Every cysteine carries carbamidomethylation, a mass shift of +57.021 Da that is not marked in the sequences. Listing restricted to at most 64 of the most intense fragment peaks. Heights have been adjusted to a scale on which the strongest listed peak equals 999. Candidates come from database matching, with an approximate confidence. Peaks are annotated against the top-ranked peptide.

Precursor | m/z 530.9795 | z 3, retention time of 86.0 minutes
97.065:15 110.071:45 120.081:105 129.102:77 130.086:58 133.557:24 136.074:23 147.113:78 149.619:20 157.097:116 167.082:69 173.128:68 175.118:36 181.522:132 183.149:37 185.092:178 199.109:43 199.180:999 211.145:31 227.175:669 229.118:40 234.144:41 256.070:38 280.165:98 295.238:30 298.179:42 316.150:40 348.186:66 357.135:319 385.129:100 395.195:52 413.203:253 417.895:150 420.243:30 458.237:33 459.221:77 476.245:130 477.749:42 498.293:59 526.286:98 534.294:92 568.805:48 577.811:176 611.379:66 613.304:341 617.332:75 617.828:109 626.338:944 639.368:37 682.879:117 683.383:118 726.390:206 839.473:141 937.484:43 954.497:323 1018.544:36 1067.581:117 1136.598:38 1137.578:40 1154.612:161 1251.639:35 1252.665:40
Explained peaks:
147.113 → y1
234.144 → y2
348.186 → y3
476.245 → y4
613.304 → y5
726.390 → y6
839.473 → y7
420.243 → y7^2
954.497 → y8
477.749 → y8^2
1067.581 → y9
534.294 → y9^2
1154.612 → y10
577.811 → y10^2
626.338 → y11^2
417.895 → y11^3
682.879 → y12^2
227.175 → b2
129.102 → y1-18
130.086 → y1-17
458.237 → y4-18
459.221 → y4-17
1136.598 → y10-18
1137.578 → y10-17
568.805 → y10-18^2
617.332 → y11-18^2
617.828 → y11-17^2
199.180 → a2
157.097 → int. PS-28
167.082 → int. PS-18
183.149 → int. IP-28
185.092 → int. PS
211.145 → int. IP
229.118 → int. ID
316.150 → int. SID
413.203 → int. PSID
526.286 → int. PSIDL
639.368 → int. PSIDLL
110.071 → immonium H
683.383 → y12^2 13C
Rank 1: LLIPSIDLLHQNSK
ID confidence: 0.99
Modifications: none | Molecular formula: C72H123N19O21 | Theoretical neutral mass: 1589.9141 Da | Precursor error: +1.6 ppm | Bonds covered: 12 of 13 | From protein: NAD(P)H-quinone oxidoreductase subunit 5, chloroplastic (ndhF, A0A0F6NGE6) | Protein positions: 585-598 | Taxon: Pisum sativum | Order taken from the database: none

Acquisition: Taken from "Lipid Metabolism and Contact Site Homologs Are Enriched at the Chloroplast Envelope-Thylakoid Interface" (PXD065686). The analysed material came from Lathyrus oleraceus. Conditions of this sample: material: chloroplast membrane fraction; extract: sucrose gradient membrane fraction, in-gel tryptic digest. Proteins were proteolysed with trypsin. Run on Orbitrap Eclipse.